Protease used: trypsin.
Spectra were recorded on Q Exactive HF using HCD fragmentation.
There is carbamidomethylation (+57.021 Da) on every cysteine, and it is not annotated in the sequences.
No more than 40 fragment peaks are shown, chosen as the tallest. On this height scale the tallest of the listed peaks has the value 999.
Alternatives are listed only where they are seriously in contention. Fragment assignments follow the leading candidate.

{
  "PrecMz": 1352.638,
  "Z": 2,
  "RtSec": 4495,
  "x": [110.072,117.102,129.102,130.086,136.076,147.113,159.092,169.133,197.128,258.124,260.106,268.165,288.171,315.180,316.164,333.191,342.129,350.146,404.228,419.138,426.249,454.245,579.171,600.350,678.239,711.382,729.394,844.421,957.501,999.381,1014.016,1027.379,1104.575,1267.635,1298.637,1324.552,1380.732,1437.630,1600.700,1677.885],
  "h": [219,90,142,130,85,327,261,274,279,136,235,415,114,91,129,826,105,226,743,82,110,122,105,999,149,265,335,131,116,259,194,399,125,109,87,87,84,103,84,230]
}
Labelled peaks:
mz,ion
147.113,y1
333.191,y2
404.228,y3
600.350,y5
729.394,y6
844.421,y7
957.501,y8
1104.575,y9
1267.635,y10
1677.885,y14
1014.016,y17++
260.106,b2
678.239,b6
1027.379,b9
1324.552,b12
1437.630,b13
1600.700,b14
129.102,y1-H2O
130.086,y1-NH3
315.180,y2-H2O
316.164,y2-NH3
711.382,y6-H2O
999.381,a9
169.133,int(PV-CO)
197.128,int(PV)
258.124,int(AW)
268.165,int(PVA)
342.129,int(DEP)
350.146,int(PDH)
419.138,int(STDD)
454.245,int(PVAW)
110.072,imm. H
136.076,imm. Y
159.092,imm. W
Peptide: VCSTDDPDHPTVLYFLDEPVAWK - 99%
Mods: only the fixed ones
Calculated mass: 2703.2527 Da
Intensity explained: 93%
Bonds covered: 13 of 22
Precursor neutral mass: 2703.261 Da